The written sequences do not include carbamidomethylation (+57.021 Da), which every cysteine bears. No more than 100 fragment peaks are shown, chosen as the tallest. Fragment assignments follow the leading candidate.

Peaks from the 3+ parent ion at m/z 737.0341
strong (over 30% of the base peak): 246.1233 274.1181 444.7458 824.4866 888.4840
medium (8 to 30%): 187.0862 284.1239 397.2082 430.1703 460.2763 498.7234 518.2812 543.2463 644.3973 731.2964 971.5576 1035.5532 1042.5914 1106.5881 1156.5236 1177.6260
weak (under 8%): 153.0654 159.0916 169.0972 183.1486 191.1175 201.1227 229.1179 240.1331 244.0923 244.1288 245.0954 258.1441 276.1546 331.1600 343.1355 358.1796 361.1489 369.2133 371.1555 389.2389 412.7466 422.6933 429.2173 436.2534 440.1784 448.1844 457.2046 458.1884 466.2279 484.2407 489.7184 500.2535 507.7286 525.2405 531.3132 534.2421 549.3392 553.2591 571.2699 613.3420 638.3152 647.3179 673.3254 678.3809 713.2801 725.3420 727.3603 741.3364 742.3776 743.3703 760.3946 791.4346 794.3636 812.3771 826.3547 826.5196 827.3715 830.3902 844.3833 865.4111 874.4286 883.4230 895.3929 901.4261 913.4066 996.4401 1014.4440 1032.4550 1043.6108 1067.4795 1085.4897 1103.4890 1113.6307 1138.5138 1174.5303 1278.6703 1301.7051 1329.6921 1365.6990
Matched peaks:
* 276.1546 = y2+ +EK
* 389.2389 = y3+ +L
* 460.2763 = y4+ +A
* 531.3132 = y5+ +A
* 644.3973 = y6+ +L
* 791.4346 = y7+ +M(+15.99)
* 888.4840 = y8+ +P
* 444.7458 = y8++
* 1035.5532 = y9+ +F
* 518.2812 = y9++
* 1106.5881 = y10+ +A
* 1177.6260 = y11+ +A
* 1278.6703 = y12+ +T
* 1365.6990 = y13+ +S
* 274.1181 = b2+ +SW
* 361.1489 = b3+ +S
* 448.1844 = b4+ +S
* 731.2964 = b7+ +PAD
* 844.3833 = b8+ +L
* 1032.4550 = b10+ +ST
* 1103.4890 = b11+ +A
* 1174.5303 = b12+ +A
* 258.1441 = y2-H2O+
* 824.4866 = y8-CH4SO+
* 412.7466 = y8-CH4SO++
* 971.5576 = y9-CH4SO+
* 1042.5914 = y10-CH4SO+
* 1113.6307 = y11-CH4SO+
* 1301.7051 = y13-CH4SO+
* 343.1355 = b3-H2O+
* 430.1703 = b4-H2O+
* 713.2801 = b7-H2O+
* 913.4066 = b9-H2O+
* 1014.4440 = b10-H2O+
* 1085.4897 = b11-H2O+
* 1156.5236 = b12-H2O+
* 246.1233 = a2+
* 169.0972 = int PA
* 201.1227 = int LS
* 229.1179 = int DL
* 244.1288 = int TAA
* 245.0954 = int PM(+15.99)
* 284.1239 = int PAD
* 331.1600 = int STAA
* 358.1796 = int PM(+15.99)L
* 371.1555 = int SPAD
* 397.2082 = int PADL
* 429.2173 = int PM(+15.99)LA
* 484.2407 = int PADLS
* 500.2535 = int PM(+15.99)LAA
* 159.0916 = W immonium
Sequence: SWSSPADLSTAAFPM(+15.99)LAALEK (99%)
Theoretical neutral mass: 2208.0773 Da | Mass error: +1.4 ppm

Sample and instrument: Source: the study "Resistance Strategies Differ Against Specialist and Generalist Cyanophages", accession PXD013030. Protease used: trypsin. Note that the data were acquired on Q Exactive with HCD fragmentation.